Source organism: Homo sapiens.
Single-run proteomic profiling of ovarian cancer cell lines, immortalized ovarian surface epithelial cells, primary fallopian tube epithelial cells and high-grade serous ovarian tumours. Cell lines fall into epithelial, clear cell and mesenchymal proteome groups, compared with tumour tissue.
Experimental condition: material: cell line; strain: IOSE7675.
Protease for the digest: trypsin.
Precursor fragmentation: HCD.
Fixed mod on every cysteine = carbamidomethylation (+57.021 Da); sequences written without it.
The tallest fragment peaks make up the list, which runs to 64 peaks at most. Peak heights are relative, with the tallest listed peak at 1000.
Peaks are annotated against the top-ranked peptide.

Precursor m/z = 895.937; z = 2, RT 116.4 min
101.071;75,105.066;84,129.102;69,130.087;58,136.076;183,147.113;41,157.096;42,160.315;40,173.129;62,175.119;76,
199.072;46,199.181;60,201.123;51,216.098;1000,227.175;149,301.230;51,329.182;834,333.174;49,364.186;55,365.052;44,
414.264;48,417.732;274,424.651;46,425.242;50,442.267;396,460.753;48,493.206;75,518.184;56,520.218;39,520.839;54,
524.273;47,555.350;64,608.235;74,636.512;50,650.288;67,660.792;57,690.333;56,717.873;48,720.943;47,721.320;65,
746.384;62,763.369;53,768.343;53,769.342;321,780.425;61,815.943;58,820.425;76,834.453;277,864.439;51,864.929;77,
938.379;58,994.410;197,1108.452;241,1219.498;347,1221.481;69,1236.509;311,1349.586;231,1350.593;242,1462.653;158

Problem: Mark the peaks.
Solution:
216.098,b2
329.182,b3
442.267,b4
1219.498,y11-NH3
1236.509,y11
1350.593,y12 13C
1108.452,y10
1349.586,y12
994.410,y9
227.175,int. IL
101.071,imm Q
493.206,y4
608.235,y5
129.102,y1-H2O
721.320,y6
555.350,b5
780.425,b7-NH3
199.181,int. IL-CO
130.087,y1-NH3
425.242,b4-NH3
333.174,y3
199.072,b2-NH3
147.113,y1

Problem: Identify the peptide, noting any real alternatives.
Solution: SQILIQNGSEIDCADK
How sure: 99%

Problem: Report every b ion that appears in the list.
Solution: b2, b3, b4 and b5.